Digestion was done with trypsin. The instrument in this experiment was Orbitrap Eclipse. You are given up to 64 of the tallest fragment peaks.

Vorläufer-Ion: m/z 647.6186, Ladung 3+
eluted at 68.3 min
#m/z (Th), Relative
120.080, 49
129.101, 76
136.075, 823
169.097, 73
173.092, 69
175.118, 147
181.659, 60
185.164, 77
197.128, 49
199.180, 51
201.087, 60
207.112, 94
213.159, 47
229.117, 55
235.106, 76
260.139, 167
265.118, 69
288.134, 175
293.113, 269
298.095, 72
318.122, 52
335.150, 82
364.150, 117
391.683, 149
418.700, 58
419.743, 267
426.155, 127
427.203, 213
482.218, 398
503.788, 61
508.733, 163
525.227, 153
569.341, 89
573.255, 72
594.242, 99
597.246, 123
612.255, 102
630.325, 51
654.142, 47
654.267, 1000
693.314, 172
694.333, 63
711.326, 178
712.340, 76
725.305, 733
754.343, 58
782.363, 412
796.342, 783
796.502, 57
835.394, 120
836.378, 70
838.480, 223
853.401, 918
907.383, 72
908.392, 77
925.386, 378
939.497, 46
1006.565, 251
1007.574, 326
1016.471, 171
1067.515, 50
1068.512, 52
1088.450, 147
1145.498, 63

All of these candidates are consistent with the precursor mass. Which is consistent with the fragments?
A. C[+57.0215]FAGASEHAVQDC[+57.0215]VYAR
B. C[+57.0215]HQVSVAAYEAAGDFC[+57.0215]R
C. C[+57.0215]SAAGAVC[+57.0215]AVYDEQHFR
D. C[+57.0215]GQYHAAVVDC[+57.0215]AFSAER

B: C[+57.0215]HQVSVAAYEAAGDFC[+57.0215]R. b and y ions matched in the spectrum: 2 for A, 22 for B, 1 for C and 1 for D.

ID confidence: firm, 99%
Annotation: 175.118 y1; 335.150 y2; 482.218 y3; 597.246 y4; 654.267 y5; 725.305 y6; 796.342 y7; 925.386 y8; 1088.450 y9; 298.095 b2; 426.155 b3; 525.227 b4; 612.255 b5; 711.326 b6; 782.363 b7; 391.683 b7²⁺; 853.401 b8; 427.203 b8²⁺; 1016.471 b9; 508.733 b9²⁺; 1145.498 b10; 573.255 b10²⁺; 318.122 y2-NH3; 907.383 y8-H2O; 594.242 b5-H2O; 693.314 b6-H2O; 835.394 b8-H2O; 836.378 b8-NH3; 173.092 internal-EA-CO; 201.087 internal-EA; 207.112 internal-AY-CO; 235.106 internal-AY; 265.118 internal-YE-CO; 293.113 internal-YE; 364.150 internal-AYE; 120.080 imm(F); 136.075 imm(Y); 908.392 y8-H2O M+1